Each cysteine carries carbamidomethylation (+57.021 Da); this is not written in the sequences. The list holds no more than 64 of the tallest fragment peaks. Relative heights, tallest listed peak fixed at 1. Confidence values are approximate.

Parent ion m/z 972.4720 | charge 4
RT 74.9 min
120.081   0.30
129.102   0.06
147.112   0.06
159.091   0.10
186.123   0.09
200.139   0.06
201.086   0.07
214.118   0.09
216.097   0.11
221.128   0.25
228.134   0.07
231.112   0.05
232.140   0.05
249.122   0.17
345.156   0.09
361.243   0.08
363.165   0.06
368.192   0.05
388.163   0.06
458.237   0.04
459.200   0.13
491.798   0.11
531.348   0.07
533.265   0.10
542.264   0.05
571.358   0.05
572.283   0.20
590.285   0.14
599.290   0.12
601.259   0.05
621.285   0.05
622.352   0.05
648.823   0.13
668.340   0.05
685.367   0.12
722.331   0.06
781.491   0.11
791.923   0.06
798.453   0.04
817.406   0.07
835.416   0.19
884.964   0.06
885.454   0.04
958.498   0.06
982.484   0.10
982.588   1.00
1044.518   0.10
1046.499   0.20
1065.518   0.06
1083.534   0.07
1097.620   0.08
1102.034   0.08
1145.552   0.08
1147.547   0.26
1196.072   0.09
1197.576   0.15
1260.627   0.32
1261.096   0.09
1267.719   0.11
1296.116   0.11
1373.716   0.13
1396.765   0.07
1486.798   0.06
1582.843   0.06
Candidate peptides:
* TFEKDTIFTNVAETSDGDFWWEGLDPPKEGITIK (high)
PTMs: none
Calculated mass: 3885.8625 Da
Precursor mass error: -0.9 ppm
Intensity explained: 70%
Peak annotations:
120.081   0.30 "imm F"
129.102   0.06 "y1-H2O"
147.112   0.06 "y1"
159.091   0.10 "imm W"
186.123   0.09 "internal-NV-CO"
200.139   0.06 "?"
201.086   0.07 "internal-AE"
214.118   0.09 "internal-NV"
216.097   0.11 "internal-TN"
221.128   0.25 "a2"
228.134   0.07 "?"
231.112   0.05 "b2-H2O"
232.140   0.05 "?"
249.122   0.17 "b2"
345.156   0.09 "internal-FTN-H2O"
361.243   0.08 "y3"
363.165   0.06 "internal-FTN"
368.192   0.05 "?"
388.163   0.06 "?"
458.237   0.04 "?"
459.200   0.13 "?"
491.798   0.11 "y9^2"
531.348   0.07 "y5"
533.265   0.10 "b9-H2O^2"
542.264   0.05 "b9^2"
571.358   0.05 "?"
572.283   0.20 "?"
590.285   0.14 "b10-H2O^2"
599.290   0.12 "b10^2"
601.259   0.05 "?"
621.285   0.05 "b5"
622.352   0.05 "internal-PPKEGI"
648.823   0.13 "b11^2"
668.340   0.05 "?"
685.367   0.12 "?"
722.331   0.06 "b6"
781.491   0.11 "?"
791.923   0.06 "y14^2"
798.453   0.04 "?"
817.406   0.07 "b7-H2O"
835.416   0.19 "b7"
884.964   0.06 "y15^2"
885.454   0.04 "?"
958.498   0.06 "y16^2"
982.484   0.10 "b8"
982.588   1.00 "y9"
1044.518   0.10 "y18^2"
1046.499   0.20 "?"
1065.518   0.06 "b9-H2O"
1083.534   0.07 "b9"
1097.620   0.08 "y10"
1102.034   0.08 "y19^2"
1145.552   0.08 "y20^2"
1147.547   0.26 "?"
1196.072   0.09 "y21^2"
1197.576   0.15 "b10"
1260.627   0.32 "?"
1261.096   0.09 "?"
1267.719   0.11 "y12"
1296.116   0.11 "y23^2"
1373.716   0.13 "?"
1396.765   0.07 "y13"
1486.798   0.06 "?"
1582.843   0.06 "y14"

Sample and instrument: The analysed material came from Actinia fragacea. Recorded for this sample: material: nematocysts; extract: SDT buffer protein extract, trypsin digest. Proteolytic enzyme: trypsin. Instrument | Q Exactive HF.